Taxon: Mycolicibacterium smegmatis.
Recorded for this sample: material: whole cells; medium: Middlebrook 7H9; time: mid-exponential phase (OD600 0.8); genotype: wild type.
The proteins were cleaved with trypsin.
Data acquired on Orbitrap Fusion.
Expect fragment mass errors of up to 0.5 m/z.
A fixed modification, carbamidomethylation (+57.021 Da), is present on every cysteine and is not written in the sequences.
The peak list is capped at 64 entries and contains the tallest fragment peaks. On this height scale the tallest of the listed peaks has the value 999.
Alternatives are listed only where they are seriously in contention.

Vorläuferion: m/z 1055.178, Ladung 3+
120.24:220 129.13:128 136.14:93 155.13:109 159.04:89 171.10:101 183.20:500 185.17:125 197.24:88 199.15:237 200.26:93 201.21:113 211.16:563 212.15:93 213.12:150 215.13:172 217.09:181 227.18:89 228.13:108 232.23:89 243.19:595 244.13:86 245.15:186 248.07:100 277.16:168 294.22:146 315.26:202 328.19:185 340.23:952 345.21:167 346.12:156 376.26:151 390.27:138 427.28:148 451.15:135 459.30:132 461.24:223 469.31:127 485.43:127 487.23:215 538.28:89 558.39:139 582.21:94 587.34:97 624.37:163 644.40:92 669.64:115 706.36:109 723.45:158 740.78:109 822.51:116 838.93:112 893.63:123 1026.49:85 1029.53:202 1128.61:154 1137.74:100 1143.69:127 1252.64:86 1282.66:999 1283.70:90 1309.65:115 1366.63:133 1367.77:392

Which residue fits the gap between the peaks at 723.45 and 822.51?
The step is 99.06; valine (V) has residue mass 99.07 and matches it.

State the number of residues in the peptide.
Residues: 31.

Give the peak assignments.
- immonium Y, 136.14
- b2-H2O, 199.15
- y2-NH3, 215.13
- b2, 217.09
- y2, 232.23
- b3-H2O, 328.19
- y4, 390.27
- b4, 459.30
- y5, 461.24
- y6, 624.37
- y7, 723.45
- b14^2 or y15^2, 740.78
- y8, 822.51
- y9, 893.63
- y23-H2O^2 or y11, 1137.74
- b11, 1143.69
- y12 or a12, 1252.64
- y13, 1309.65
- y14, 1366.63

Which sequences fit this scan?
DTELDKAVSALHEAFGLGGDDEAVVYAGTGR [0.99]

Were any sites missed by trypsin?
No cut occurred after K6, so the count is 1.

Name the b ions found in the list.
b2, b4 and b11.

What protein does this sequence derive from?
Aspartokinase (ask, I7GFK4), residues 391 to 421.